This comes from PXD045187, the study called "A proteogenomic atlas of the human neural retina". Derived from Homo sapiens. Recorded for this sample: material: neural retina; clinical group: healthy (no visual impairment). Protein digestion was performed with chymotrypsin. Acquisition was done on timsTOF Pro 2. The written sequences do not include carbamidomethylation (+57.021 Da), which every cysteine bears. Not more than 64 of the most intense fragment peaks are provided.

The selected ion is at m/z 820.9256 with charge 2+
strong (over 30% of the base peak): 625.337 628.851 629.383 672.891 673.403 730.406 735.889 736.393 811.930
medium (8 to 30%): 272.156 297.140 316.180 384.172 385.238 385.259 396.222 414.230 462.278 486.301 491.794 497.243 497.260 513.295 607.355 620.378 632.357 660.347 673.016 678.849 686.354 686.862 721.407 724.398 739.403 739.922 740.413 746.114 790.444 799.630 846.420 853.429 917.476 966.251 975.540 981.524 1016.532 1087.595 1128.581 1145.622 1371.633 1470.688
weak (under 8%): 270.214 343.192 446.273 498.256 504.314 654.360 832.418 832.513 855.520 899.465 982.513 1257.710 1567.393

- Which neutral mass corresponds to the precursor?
  1639.837 Da [(m/z − 1.00728) × 2].

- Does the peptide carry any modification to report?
  None.

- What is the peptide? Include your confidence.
    AVVDGAFKEVKLSDY, confident

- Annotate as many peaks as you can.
  497.24 y4, 513.30 b6, 620.38 b12-H2O(2+), 625.34 y5, 628.85 y11(2+), 629.38 b12(2+), 632.36 a7, 660.35 b7, 672.89 b13(2+), 673.40 b13(2+)+i, 686.35 y12(2+), 721.41 b14-H2O(2+), 724.40 y6, 730.41 b14(2+), 735.89 y13(2+), 736.39 y13(2+)+i, 811.93 precursor-H2O(2+), 853.43 y7, 899.47 b9-H2O, 917.48 b9, 981.52 y8, 982.51 y8+i, 1016.53 b10, 1128.58 y9, 1257.71 b12, 1371.63 y12

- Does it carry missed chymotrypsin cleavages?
  Uncut after F7 and L12; total 2.

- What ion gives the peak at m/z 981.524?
  The signal at m/z 981.524 is annotated y8: the last 8 residues (KEVKLSDY), charge 1+.

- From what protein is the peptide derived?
  Peroxiredoxin-2 (PRDX2, P32119), residues 19 to 33.

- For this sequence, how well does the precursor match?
  The calculated m/z is 820.9301, so the error is -5.5 ppm.